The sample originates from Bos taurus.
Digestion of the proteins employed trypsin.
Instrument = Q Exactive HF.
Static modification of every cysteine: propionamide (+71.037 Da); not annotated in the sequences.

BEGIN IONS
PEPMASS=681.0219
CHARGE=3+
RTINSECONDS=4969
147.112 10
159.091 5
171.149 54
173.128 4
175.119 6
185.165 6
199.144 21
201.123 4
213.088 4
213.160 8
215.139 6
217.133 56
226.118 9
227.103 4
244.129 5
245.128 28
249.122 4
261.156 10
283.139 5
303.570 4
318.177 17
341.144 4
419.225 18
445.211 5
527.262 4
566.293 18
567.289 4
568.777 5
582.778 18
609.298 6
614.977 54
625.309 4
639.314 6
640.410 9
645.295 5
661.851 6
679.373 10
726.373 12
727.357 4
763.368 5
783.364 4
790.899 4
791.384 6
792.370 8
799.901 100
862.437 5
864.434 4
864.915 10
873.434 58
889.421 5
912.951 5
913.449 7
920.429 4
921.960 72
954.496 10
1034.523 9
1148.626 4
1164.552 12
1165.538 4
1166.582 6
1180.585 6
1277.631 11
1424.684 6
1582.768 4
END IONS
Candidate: VVPFFERPDFQLFTGNK 0.99
Theoretical neutral mass: 2040.0469 Da
Bonds covered: 13 of 16
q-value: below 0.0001
From protein: ERO1-like protein alpha (ERO1A, A5PJN2)
Position in protein: 318-334
Species: Bos taurus
Order not shown by the fragments: P8-D9, F10-Q11
Fragment assignments: 147.112 (y1) | 261.156 (y2) | 318.177 (y3) | 419.225 (y4) | 566.293 (y5) | 679.373 (y6) | 954.496 (y8) | 1166.582 (y10) | 661.851 (y11++) | 726.373 (y12++) | 799.901 (y13++) | 873.434 (y14++) | 921.960 (y15++) | 614.977 (y15+++) | 199.144 (b2) | 862.437 (b14++) | 244.129 (y2-NH3) | 790.899 (y13-H2O++) | 791.384 (y13-NH3++) | 864.434 (y14-H2O++) | 864.915 (y14-NH3++) | 912.951 (y15-H2O++) | 913.449 (y15-NH3++) | 609.298 (b10-NH3++) | 171.149 (a2) | 213.088 (int. PD) | 217.133 (int. PF-CO) | 245.128 (int. PF) | 249.122 (int. FT)